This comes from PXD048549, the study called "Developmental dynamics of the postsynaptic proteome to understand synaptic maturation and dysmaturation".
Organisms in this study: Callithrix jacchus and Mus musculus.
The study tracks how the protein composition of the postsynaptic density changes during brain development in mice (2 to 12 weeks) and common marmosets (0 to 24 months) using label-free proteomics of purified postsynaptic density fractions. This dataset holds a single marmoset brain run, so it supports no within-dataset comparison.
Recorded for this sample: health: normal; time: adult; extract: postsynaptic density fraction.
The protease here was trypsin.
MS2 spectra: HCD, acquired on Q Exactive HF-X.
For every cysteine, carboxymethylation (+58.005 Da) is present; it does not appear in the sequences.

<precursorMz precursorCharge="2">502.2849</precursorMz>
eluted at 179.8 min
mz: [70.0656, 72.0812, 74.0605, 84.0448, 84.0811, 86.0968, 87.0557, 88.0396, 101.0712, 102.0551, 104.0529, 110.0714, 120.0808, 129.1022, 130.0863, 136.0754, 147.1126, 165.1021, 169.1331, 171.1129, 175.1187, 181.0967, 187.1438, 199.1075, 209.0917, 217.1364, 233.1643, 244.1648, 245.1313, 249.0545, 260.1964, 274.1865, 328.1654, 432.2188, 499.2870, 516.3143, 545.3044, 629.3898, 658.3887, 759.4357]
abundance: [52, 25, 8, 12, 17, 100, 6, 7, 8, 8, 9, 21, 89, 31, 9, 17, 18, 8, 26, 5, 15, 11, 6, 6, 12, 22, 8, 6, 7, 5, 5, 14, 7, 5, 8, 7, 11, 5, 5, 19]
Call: LMTLLQER
Posterior probability: 99%
Precursor mass error: +2.0 ppm
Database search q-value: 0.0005
Protein: Sperm antigen with calponin homology and coiled-coil domains 1 (SPECC1, F7INP3)
Position in protein: 443-450
Residues the ladder does not order: L1-M2, Q6-E7
Ions assigned:
| m/z | ion |
|---|---|
| 74.0605 | immonium T |
| 84.0448 | immonium E-H2O |
| 86.0968 | immonium L/I |
| 101.0712 | immonium Q |
| 102.0551 | immonium E |
| 104.0529 | immonium M |
| 175.1187 | y1 |
| 217.1364 | a2 |
| 245.1313 | b2 |
| 328.1654 | b3-H2O |
| 432.2188 | y3 |
| 545.3044 | y4 |
| 658.3887 | y5 |
| 759.4357 | y6 |